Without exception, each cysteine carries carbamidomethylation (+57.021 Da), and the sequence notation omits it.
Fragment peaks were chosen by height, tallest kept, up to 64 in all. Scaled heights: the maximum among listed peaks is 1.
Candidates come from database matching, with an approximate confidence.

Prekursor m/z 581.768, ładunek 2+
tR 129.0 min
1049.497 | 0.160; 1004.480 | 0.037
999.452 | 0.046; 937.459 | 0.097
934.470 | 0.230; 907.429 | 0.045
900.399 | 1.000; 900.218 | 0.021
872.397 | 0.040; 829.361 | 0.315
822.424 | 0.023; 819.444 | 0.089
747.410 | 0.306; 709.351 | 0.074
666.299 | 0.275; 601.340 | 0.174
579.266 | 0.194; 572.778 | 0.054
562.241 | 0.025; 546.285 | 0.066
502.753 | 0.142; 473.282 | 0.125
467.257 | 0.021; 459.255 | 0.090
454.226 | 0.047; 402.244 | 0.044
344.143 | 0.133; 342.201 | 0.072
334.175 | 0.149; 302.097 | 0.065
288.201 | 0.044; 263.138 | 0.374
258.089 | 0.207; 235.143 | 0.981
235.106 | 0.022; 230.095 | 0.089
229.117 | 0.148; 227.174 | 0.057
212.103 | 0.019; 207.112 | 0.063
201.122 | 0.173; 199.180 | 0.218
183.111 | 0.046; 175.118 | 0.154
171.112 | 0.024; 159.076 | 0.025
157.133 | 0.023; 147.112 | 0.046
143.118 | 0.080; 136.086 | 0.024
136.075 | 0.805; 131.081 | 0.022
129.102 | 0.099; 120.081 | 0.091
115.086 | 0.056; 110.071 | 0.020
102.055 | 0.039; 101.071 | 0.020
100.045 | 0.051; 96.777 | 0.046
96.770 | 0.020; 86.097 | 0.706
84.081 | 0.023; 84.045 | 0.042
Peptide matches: {"YVAYSPCFR": "99%"}
Formula: C54H75N13O14S; Measured neutral mass: 1161.521 Da
Fragment annotation: 900.399 y7 | 235.143 a2 | 136.075 imm Y | 263.138 b2 | 829.361 y6 | 666.299 y5 | 258.089 internal-PC | 579.266 y4 | 175.118 y1 | 334.175 b3 | 120.081 imm F | 230.095 internal-PC-CO | 143.118 internal-VA-CO | 207.112 internal-AY-CO | 562.241 y4-NH3 | 171.112 internal-VA | 235.106 internal-AY

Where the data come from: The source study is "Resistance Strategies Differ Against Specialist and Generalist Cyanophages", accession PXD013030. The protease used was trypsin. Run on Q Exactive, fragmented with HCD.